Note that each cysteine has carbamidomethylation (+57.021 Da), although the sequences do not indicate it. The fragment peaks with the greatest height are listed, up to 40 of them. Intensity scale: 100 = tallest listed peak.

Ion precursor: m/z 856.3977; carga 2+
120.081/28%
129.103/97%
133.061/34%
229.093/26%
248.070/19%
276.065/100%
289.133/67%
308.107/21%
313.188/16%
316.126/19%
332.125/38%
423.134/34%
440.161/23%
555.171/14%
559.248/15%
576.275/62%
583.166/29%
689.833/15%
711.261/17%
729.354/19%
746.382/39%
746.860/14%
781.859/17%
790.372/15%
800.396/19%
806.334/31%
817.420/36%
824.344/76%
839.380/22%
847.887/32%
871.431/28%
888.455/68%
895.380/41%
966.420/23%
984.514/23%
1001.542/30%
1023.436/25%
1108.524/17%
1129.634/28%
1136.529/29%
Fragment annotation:
120.081,imm. F
133.061,y1
229.093,int NN
248.070,a2
276.065,b2
289.133,int CK
308.107,int CF
313.188,int IAAG
316.126,y3-18
423.134,b3
555.171,a4
559.248,y5-17
576.275,y5
583.166,b4
689.833,b12^2+
711.261,b5
729.354,y7-17
746.382,y7
746.860,b13^2+
781.859,b14-17^2+
790.372,b14^2+
800.396,y8-17
806.334,b6-18
817.420,y8
824.344,b6
847.887,precursor-17^2+
871.431,y9-17
888.455,y9
895.380,b7
966.420,b8
984.514,y10-17
1001.542,y10
1023.436,b9
1108.524,a10
1129.634,y11
1136.529,b10
Call: DCFCKIAAGIKNNSN, probability 99%
Molecular formula: C70H114N22O24S2
Calculated mass: 1710.7818 Da
Precursor error: -0.5 ppm
Measured neutral mass: 1710.781 Da
Termini: one end was not made by the enzyme
Residues whose order the peaks leave open: D1-C2, K11-N12

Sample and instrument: Protease used: Asp-N. Precursors were fragmented using HCD; instrument: Orbitrap Exploris 480.